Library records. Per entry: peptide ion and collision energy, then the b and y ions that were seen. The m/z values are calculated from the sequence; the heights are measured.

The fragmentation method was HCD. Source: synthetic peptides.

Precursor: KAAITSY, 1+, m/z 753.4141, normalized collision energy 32
384.261: 100 <b4>
271.176: 42 <b3>
485.308: 40 <b5>
572.340: 27 <b6>
370.161: 18 <y3>
269.113: 15 <y2>
200.139: 11 <b2>
182.081: 9 <y1>

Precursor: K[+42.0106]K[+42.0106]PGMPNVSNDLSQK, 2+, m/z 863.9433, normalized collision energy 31
1386.668: 100 <y13>
341.218: 59 <b2>
1101.553: 54 <y10>
693.838: 24 <y13^2+>
791.389: 13 <y7>
551.280: 7 <y10^2+>
626.333: 6 <b5>
475.287: 4 <y4>
1289.615: 4 <y12>
362.203: 3 <y3>
438.271: 3 <b3>
778.891: 3 <y14^2+>
890.458: 3 <y8>
1004.501: 3 <y9>
495.293: 2 <b4>
704.357: 2 <y6>
1232.594: 2 <y11>

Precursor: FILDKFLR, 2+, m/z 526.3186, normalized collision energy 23
791.477: 100 <y6>
396.242: 63 <y6^2+>
261.160: 48 <b2>
678.393: 33 <y5>
563.366: 21 <y4>
452.784: 20 <y7^2+>
489.271: 11 <b4>
435.271: 10 <y3>
175.119: 6 <y1>
374.244: 6 <b3>
877.518: 4 <b7>
617.366: 3 <b5>
764.434: 3 <b6>
282.187: 2 <y4^2+>
904.561: 2 <y7>
288.203: 1 <y2>
339.700: 1 <y5^2+>

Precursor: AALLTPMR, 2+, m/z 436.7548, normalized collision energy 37
617.344: 100 <y5>
504.260: 99 <y4>
403.212: 65 <y3>
175.119: 47 <y1>
730.428: 38 <y6>
143.081: 29 <b2>
256.166: 26 <b3>
801.465: 6 <y7>
306.159: 5 <y2>
252.634: 2 <y4^2+>

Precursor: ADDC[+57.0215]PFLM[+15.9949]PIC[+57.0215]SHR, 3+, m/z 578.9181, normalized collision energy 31
769.377: 100 <y6>
637.313: 72 <y10^2+>
559.241: 22 <y4>
916.413: 16 <y7>
175.119: 15 <y1>
187.071: 15 <b2>
302.098: 14 <b3>
1029.497: 10 <y8>
385.192: 8 <y6^2+>
717.328: 8 <y11^2+>
399.210: 7 <y3>
458.710: 7 <y7^2+>
515.252: 6 <y8^2+>
588.786: 6 <y9^2+>
462.129: 4 <b4>
706.250: 4 <b6>
819.334: 4 <b7>
1273.618: 4 <y10>
280.124: 3 <y4^2+>
1176.565: 2 <y9>
312.178: 1 <y2>

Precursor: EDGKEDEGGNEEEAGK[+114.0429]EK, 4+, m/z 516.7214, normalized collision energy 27
646.352: 100 <y5>
575.315: 99 <y4>
775.394: 60 <y6>
631.286: 34 <y11^2+>
580.721: 31 <b11^2+>
323.680: 22 <y5^2+>
518.293: 18 <y3>
602.776: 18 <y10^2+>
645.242: 17 <b12^2+>
904.437: 17 <y7>
574.265: 15 <y9^2+>
276.155: 13 <y2>
245.077: 11 <b2>
516.199: 10 <b10^2+>
517.243: 10 <y8^2+>
288.161: 8 <y4^2+>
559.236: 7 <b5>
1031.391: 7 <b10>
147.113: 6 <y1>
383.179: 6 <y9^3+>
709.763: 6 <b13^2+>
917.348: 6 <b9>
421.193: 5 <y11^3+>
695.808: 5 <y12^2+>
259.650: 4 <y3^2+>
430.193: 4 <b4>
452.722: 4 <y7^2+>
607.270: 4 <y16^3+>
674.263: 4 <b6>
803.305: 4 <b7>
388.201: 3 <y6^2+>
459.178: 2 <b9^2+>
645.612: 2 <y17^3+>
1033.480: 2 <y8>
1160.434: 2 <b11>
302.098: 1 <b3>

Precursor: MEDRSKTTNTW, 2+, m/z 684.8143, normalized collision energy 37
306.145: 100 <y2>
205.097: 92 <y1>
1063.484: 87 <b9>
747.345: 73 <b6>
532.218: 44 <b4>
261.090: 32 <b2>
949.441: 32 <b8>
848.393: 28 <b7>
582.769: 24 <b10^2+>
475.224: 21 <b8^2+>
619.250: 20 <b5>
554.773: 13 <y9^2+>
1108.538: 13 <y9>
424.700: 12 <b7^2+>
1164.531: 12 <b10>
376.117: 9 <b3>
1237.581: 9 <y10>
497.259: 7 <y8^2+>

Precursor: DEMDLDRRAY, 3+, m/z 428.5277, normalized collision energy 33
520.253: 100 <y8^2+>
397.219: 55 <y6^2+>
454.733: 55 <y7^2+>
182.081: 44 <y1>
283.164: 37 <y4^2+>
245.077: 21 <b2>
584.774: 13 <y9^2+>
340.677: 9 <y5^2+>
565.320: 2 <y4>

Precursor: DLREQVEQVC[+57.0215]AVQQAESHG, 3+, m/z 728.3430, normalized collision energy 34
870.432: 100 <b7>
998.490: 99 <b8>
741.389: 87 <b6>
642.321: 66 <b5>
229.118: 64 <b2>
500.210: 52 <y5>
213.098: 50 <y2>
855.396: 48 <y8>
1086.463: 48 <y10>
926.433: 37 <y9>
1097.559: 33 <b9>
300.130: 32 <y3>
756.327: 32 <y7>
429.173: 29 <y4>
435.719: 24 <b7^2+>
499.749: 23 <b8^2+>
628.269: 21 <y6>
549.283: 18 <b9^2+>
514.262: 14 <b4>
371.198: 13 <b6^2+>
1328.626: 12 <b11>
321.664: 11 <b5^2+>
385.219: 9 <b3>